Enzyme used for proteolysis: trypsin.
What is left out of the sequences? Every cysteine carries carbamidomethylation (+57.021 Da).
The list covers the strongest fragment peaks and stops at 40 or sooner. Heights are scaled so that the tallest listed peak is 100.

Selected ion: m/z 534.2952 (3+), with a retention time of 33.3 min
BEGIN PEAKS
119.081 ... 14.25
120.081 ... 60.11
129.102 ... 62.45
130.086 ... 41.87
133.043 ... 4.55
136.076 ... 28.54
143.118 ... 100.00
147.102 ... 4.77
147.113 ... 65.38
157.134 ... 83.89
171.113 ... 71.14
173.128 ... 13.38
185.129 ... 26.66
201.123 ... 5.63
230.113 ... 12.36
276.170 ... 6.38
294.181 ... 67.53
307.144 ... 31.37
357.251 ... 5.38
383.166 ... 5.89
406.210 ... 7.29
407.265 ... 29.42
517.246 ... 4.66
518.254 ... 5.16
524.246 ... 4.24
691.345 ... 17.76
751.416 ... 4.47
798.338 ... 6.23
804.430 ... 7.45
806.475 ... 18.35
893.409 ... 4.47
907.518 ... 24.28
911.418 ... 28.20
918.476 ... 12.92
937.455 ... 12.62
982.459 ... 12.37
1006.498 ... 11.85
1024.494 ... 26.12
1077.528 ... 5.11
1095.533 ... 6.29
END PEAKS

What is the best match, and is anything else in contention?
VALSGEHTTNALLFK - confident

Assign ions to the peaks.
immonium F (120.08), y1-H2O (129.10), y1-NH3 (130.09), a2 (143.12), y1 (147.11), internal AL-CO (157.13), b2 (171.11), internal LS-CO (173.13), internal AL (185.13), internal LS (201.12), y2-H2O (276.17), y2 (294.18), y3 (407.27), y7 (806.48), y8 (907.52)

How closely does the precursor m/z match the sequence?
The calculated value is m/z 534.2946, and the resulting error is +1.1 ppm.